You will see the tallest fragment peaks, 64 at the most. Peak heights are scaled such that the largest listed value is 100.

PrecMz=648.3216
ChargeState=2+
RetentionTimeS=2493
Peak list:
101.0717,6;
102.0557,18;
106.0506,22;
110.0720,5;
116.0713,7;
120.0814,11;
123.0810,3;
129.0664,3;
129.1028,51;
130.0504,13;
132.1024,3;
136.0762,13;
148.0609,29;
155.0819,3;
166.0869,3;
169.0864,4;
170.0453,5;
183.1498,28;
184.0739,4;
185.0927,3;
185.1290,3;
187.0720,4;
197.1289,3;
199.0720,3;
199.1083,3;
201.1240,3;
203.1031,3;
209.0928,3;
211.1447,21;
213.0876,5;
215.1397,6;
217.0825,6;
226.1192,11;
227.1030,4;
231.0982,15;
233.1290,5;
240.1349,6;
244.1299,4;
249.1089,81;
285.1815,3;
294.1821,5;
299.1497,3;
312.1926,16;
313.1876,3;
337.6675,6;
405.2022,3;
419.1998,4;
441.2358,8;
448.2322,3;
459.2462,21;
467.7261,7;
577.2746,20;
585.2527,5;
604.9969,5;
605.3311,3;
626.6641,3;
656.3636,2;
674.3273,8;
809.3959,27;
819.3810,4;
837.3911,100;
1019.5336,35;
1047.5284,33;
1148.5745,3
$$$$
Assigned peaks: 148.0609 y1 | 249.1089 y2 | 459.2462 y4 | 448.2322 b3 | 577.2746 b4 | 674.3273 b5 | 337.6675 b5(2+) | 837.3911 b6 | 419.1998 b6(2+) | 467.7261 b7(2+) | 1047.5284 b8 | 1148.5745 b9 | 130.0504 y1-H2O | 231.0982 y2-H2O | 441.2358 y4-H2O | 819.3810 b6-H2O | 809.3959 a6 | 1019.5336 a8 | 183.1498 internal PI-CO | 197.1289 internal IT-H2O | 199.1083 internal EP-CO | 209.0928 internal EP-H2O | 211.1447 internal PI | 215.1397 internal IT | 227.1030 internal EP | 294.1821 internal PIT-H2O | 312.1926 internal PIT | 101.0717 imm(Q) | 102.0557 imm(E) | 136.0762 imm(Y)
What it could be:
- RQYEPYPITE: firm
Calculated monoisotopic mass: 1294.6194 Da | Mass error: +7.2 ppm | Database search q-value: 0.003 | Source protein: Secretogranin-1 (Chgb, P16014) | Residues: 502-511 | Precursor neutral mass: 1294.629 Da | Order not shown by the fragments: R1-Y3

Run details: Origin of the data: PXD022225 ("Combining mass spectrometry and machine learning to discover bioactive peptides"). Sample origin: Mus musculus. A protease was not used on the sample before the peptides were measured. For these spectra the fragmentation method was HCD.